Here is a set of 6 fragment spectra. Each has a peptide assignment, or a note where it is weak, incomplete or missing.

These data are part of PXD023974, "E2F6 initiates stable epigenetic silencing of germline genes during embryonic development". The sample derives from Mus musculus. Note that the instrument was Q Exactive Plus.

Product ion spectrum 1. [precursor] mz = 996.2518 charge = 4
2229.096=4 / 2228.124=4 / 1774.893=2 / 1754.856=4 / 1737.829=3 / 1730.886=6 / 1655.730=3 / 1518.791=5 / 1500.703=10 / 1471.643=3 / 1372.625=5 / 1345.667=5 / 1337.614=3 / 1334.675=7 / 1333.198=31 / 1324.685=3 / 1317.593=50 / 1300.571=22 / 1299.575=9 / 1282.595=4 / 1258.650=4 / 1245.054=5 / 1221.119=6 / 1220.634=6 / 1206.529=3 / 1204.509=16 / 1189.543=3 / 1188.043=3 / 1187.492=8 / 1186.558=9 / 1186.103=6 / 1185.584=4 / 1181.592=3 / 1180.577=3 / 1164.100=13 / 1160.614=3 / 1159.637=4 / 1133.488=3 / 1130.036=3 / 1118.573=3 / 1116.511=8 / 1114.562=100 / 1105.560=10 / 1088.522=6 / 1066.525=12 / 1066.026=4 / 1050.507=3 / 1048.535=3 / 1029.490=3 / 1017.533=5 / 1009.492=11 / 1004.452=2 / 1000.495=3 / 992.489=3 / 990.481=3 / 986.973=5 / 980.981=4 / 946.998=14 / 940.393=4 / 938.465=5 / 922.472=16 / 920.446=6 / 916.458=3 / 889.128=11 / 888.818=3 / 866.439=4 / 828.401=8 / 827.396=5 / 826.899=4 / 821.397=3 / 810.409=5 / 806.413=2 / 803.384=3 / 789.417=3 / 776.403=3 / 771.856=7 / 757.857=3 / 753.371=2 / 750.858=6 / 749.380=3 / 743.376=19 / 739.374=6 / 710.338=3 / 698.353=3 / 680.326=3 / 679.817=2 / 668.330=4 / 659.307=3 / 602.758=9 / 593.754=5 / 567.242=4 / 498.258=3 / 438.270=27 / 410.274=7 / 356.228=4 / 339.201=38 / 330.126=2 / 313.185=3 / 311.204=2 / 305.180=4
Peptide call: QKVTEEC[Carbamidomethyl]EEAIPQLVPIGETPDKENVKMQENITGK
Confidence: 99%
Not ruled out: none
Modifications: carbamidomethylation on C7
Molecular formula: C169H281N45O61S2
Explained intensity: 65%
Peak identities: 305.180 [y_3] | 789.417 [y_7] | 920.446 [y_8] | 1048.535 [y_9] | 1518.791 [y_13] | 1730.886 [y_15] | 916.458 [y_16(2+)] | 980.981 [y_17(2+)] | 1009.492 [y_18(2+)] | 1066.026 [y_19(2+)] | 2228.124 [y_20] | 1114.562 [y_20(2+)] | 743.376 [y_20(3+)] | 1164.100 [y_21(2+)] | 776.403 [y_21(3+)] | 1220.634 [y_22(2+)] | 1333.198 [y_24(2+)] | 889.128 [y_24(3+)] | 356.228 [b_3] | 1133.488 [b_9] | 567.242 [b_9(2+)] | 1204.509 [b_10] | 602.758 [b_10(2+)] | 1317.593 [b_11] | 659.307 [b_11(2+)] | 771.856 [b_13(2+)] | 828.401 [b_14(2+)] | 1754.856 [b_15] | 1000.495 [y_18-H2O(2+)] | 1105.560 [y_20-H2O(2+)] | 1324.685 [y_24-NH3(2+)] | 339.201 [b_3-NH3] | 1187.492 [b_10-NH3] | 593.754 [b_10-H2O(2+)] | 1299.575 [b_11-H2O] | 1300.571 [b_11-NH3] | 1737.829 [b_15-NH3] | 330.126 [internal EEA] | 438.270 [internal PQLV] | 498.258 [internal PIGET] | 1221.119 [y_22(2+) M+1] | 2229.096 [y_20 M+1]

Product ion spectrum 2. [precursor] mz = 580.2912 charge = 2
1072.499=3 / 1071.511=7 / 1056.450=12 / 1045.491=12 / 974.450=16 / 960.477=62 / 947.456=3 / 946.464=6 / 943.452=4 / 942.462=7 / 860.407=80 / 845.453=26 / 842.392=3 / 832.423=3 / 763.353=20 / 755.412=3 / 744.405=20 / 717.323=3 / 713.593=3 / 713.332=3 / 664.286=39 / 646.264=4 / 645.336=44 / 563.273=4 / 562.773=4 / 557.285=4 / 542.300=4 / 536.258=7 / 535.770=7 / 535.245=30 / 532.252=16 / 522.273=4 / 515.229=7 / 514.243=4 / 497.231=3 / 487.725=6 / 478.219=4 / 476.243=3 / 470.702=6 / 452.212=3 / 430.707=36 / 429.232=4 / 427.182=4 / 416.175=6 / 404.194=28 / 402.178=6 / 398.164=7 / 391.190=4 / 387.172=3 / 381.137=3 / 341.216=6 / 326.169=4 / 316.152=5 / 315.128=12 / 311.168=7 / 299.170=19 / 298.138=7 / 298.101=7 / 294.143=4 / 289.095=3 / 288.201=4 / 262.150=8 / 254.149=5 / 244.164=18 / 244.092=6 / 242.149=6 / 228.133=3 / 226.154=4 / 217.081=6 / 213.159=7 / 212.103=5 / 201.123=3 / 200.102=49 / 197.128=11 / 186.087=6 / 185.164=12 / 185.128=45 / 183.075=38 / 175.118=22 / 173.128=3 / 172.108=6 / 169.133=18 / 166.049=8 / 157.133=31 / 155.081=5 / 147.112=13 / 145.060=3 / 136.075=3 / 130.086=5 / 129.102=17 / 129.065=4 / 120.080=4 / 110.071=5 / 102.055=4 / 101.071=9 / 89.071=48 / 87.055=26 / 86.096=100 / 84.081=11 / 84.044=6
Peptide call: AQDTVLQC[Carbamidomethyl]PK
Confidence: 99%
Not ruled out: none
Modifications: carbamidomethylation on C8
Molecular formula: C48H82N14O17S
Explained intensity: 46%
Peak identities: 147.112 [y_1] | 244.164 [y_2] | 404.194 [y_3] | 532.252 [y_4] | 645.336 [y_5] | 744.405 [y_6] | 845.453 [y_7] | 960.477 [y_8] | 200.102 [b_2] | 315.128 [b_3] | 416.175 [b_4] | 129.102 [y_1-H2O] | 130.086 [y_1-NH3] | 226.154 [y_2-H2O] | 387.172 [y_3-NH3] | 514.243 [y_4-H2O] | 942.462 [y_8-H2O] | 943.452 [y_8-NH3] | 1071.511 [y_9-NH3] | 535.770 [y_9-H2O(2+)] | 536.258 [y_9-NH3(2+)] | 183.075 [b_2-NH3] | 298.101 [b_3-NH3] | 398.164 [b_4-H2O] | 497.231 [b_5-H2O] | 172.108 [a_2] | 298.138 [internal DTV-H2O] | 316.152 [internal DTV] | 341.216 [internal VLQ] | 402.178 [internal LQC[Carbamidomethyl]] | 429.232 [internal DTVL] | 84.044 [imm Q-NH3] | 84.081 [imm K-NH3] | 86.096 [imm L/I] | 101.071 [imm Q] | 1072.499 [y_9-NH3 M+1]

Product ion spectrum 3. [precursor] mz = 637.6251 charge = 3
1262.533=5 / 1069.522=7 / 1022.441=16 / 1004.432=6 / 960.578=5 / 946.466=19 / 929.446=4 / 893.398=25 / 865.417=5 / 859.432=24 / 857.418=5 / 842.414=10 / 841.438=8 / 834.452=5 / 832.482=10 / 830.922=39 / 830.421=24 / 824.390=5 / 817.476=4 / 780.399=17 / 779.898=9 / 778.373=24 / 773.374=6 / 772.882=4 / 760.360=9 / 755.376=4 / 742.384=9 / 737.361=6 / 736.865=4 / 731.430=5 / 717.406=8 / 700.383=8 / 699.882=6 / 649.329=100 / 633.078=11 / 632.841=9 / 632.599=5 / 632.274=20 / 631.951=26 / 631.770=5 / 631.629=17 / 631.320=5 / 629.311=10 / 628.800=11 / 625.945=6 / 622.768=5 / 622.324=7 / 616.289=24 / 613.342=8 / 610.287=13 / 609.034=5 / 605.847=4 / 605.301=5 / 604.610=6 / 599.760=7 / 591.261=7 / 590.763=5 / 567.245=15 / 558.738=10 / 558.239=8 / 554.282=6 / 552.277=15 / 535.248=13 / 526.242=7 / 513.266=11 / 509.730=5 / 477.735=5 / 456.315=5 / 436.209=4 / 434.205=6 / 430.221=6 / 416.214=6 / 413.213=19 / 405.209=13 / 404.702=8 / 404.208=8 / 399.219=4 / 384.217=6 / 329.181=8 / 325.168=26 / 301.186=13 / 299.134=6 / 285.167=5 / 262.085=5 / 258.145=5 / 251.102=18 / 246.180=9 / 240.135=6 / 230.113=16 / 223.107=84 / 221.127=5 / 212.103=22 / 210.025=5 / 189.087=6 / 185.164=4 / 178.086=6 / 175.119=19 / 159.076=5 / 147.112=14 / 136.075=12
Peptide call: QRKAEEM[Oxidation]EDEPFTER
Confidence: 99%
Not ruled out: none
Modifications: oxidation on M7
Molecular formula: C78H123N23O31S
Explained intensity: 36%
Peak identities: 175.119 [y_1] | 405.209 [y_3] | 552.277 [y_4] | 649.329 [y_5] | 325.168 [y_5(2+)] | 778.373 [y_6] | 893.398 [y_7] | 1022.441 [y_8] | 285.167 [b_2] | 613.342 [b_5] | 742.384 [b_6] | 509.730 [b_8(2+)] | 567.245 [b_9(2+)] | 1262.533 [b_10] | 631.770 [b_10(2+)] | 535.248 [y_4-NH3] | 631.320 [y_5-H2O] | 760.360 [y_6-H2O] | 1004.432 [y_8-H2O] | 436.209 [b_7-H2O(2+)] | 558.239 [b_9-H2O(2+)] | 558.738 [b_9-NH3(2+)] | 622.768 [b_10-H2O(2+)] | 616.289 [parent-CH4SO(3+)] | 631.951 [parent-NH3(3+)] | 329.181 [internal KAE]

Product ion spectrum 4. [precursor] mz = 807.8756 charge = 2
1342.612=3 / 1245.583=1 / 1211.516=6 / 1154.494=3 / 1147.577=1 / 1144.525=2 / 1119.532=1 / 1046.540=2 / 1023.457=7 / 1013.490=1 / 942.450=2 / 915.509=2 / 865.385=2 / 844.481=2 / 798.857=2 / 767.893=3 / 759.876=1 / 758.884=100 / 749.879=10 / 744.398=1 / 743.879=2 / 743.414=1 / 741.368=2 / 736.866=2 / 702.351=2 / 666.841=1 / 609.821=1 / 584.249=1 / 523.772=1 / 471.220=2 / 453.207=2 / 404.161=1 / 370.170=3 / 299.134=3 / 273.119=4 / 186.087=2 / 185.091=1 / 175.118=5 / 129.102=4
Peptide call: [Acetyl]-AANATMATSGS[Phospho]ARKR
Confidence: 50%
Not ruled out: [Acetyl]-AANATMATS[Phospho]GSARKR (35%); [Acetyl]-AANATMAT[Phospho]SGSARKR (15%)
Peak identities (top candidate): 175.118 [y_1] | 942.450 [y_8] | 1013.490 [y_9] | 1144.525 [y_10] | 1245.583 [y_11] | 185.091 [b_2] | 299.134 [b_3] | 370.170 [b_4] | 471.220 [b_5] | 844.481 [y_8-H3PO4] | 915.509 [y_9-H3PO4] | 1046.540 [y_10-H3PO4] | 523.772 [y_10-H3PO4(2+)] | 609.821 [y_12-H3PO4(2+)] | 666.841 [y_13-H3PO4(2+)] | 702.351 [y_14-H3PO4(2+)] | 453.207 [b_5-H2O] | 584.249 [b_6-H2O] | 758.884 [parent-H3PO4(2+)] | 798.857 [parent-H2O(2+)] | 186.087 [internal AN]

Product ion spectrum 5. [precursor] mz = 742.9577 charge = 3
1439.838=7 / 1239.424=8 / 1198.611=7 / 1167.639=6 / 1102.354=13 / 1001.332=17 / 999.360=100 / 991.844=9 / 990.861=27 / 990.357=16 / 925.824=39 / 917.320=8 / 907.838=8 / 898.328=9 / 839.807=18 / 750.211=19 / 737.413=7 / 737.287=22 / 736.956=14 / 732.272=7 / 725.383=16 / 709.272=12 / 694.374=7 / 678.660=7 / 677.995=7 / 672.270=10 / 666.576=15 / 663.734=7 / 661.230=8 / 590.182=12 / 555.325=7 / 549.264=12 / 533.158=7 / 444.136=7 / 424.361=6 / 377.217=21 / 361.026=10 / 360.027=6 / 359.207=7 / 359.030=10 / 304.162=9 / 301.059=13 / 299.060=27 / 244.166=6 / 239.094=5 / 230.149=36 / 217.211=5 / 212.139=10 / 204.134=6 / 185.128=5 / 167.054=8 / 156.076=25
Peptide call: TKFGDSQHSHTGGHC[Carbamidomethyl]GGC[Carbamidomethyl]C[Carbamidomethyl]H
Confidence: 99%
Not ruled out: none
Modifications: carbamidomethylation on C15, carbamidomethylation on C18 and carbamidomethylation on C19
Molecular formula: C87H127N33O31S3
Explained intensity: 64%
Peak identities: 156.076 [y_1] | 533.158 [y_4] | 590.182 [y_5] | 750.211 [y_6] | 444.136 [y_7(2+)] | 1102.354 [y_10] | 1239.424 [y_11] | 663.734 [y_12(2+)] | 839.807 [y_15(2+)] | 925.824 [y_17(2+)] | 999.360 [y_18(2+)] | 666.576 [y_18(3+)] | 709.272 [y_19(3+)] | 230.149 [b_2] | 377.217 [b_3] | 549.264 [b_5] | 917.320 [y_17-NH3(2+)] | 990.357 [y_18-H2O(2+)] | 990.861 [y_18-NH3(2+)] | 212.139 [b_2-H2O] | 359.207 [b_3-H2O] | 736.956 [parent-H2O(3+)] | 737.287 [parent-NH3(3+)]

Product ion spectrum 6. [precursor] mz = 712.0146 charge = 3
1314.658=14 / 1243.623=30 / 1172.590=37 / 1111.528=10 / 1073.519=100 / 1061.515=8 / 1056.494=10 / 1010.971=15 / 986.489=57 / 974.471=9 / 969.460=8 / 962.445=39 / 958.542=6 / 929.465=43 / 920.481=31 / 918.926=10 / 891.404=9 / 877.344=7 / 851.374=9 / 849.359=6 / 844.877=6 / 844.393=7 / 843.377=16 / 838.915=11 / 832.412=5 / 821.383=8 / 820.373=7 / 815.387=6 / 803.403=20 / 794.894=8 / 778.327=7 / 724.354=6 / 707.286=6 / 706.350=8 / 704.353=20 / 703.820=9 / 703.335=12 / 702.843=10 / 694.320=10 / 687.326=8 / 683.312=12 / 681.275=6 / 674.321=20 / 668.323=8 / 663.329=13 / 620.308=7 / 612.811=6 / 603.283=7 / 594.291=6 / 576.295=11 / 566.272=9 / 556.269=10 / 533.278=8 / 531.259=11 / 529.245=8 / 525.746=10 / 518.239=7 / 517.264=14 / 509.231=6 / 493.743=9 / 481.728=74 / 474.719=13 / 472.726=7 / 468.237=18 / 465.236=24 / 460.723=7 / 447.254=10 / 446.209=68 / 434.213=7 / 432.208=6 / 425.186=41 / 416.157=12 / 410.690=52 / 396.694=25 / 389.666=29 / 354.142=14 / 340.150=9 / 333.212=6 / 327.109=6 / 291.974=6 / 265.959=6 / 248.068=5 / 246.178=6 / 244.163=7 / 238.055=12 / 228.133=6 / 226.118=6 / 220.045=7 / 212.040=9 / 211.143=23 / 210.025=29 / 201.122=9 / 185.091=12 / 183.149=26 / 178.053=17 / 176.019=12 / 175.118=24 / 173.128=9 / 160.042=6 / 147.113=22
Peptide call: LPSC[Carbamidomethyl]APGHAAVSGPQQENSVK
Confidence: 99%
Not ruled out: none
Modifications: carbamidomethylation on C4
Molecular formula: C89H144N28O31S
Explained intensity: 60%
Peak identities: 147.113 [y_1] | 246.178 [y_2] | 333.212 [y_3] | 447.254 [y_4] | 576.295 [y_5] | 704.353 [y_6] | 832.412 [y_7] | 929.465 [y_8] | 465.236 [y_8(2+)] | 986.489 [y_9] | 493.743 [y_9(2+)] | 1073.519 [y_10] | 1172.590 [y_11] | 1243.623 [y_12] | 1314.658 [y_13] | 803.403 [y_16(2+)] | 838.915 [y_17(2+)] | 918.926 [y_18(2+)] | 1010.971 [y_20(2+)] | 674.321 [y_20(3+)] | 211.143 [b_2] | 529.245 [b_5] | 683.312 [b_7] | 820.373 [b_8] | 410.690 [b_8(2+)] | 891.404 [b_9] | 446.209 [b_9(2+)] | 962.445 [b_10] | 481.728 [b_10(2+)] | 1061.515 [b_11] | 531.259 [b_11(2+)] | 603.283 [b_13(2+)] | 844.393 [b_17(2+)] | 687.326 [y_6-NH3] | 815.387 [y_7-NH3] | 969.460 [y_9-NH3] | 1056.494 [y_10-NH3] | 794.894 [y_16-NH3(2+)] | 472.726 [b_10-H2O(2+)] | 183.149 [a_2] | 185.091 [internal PS] | 226.118 [internal PQ] | 248.068 [internal SC[Carbamidomethyl]] | 416.157 [internal PSC[Carbamidomethyl]A] | 434.213 [internal PGHAA] | 533.278 [internal PGHAAV]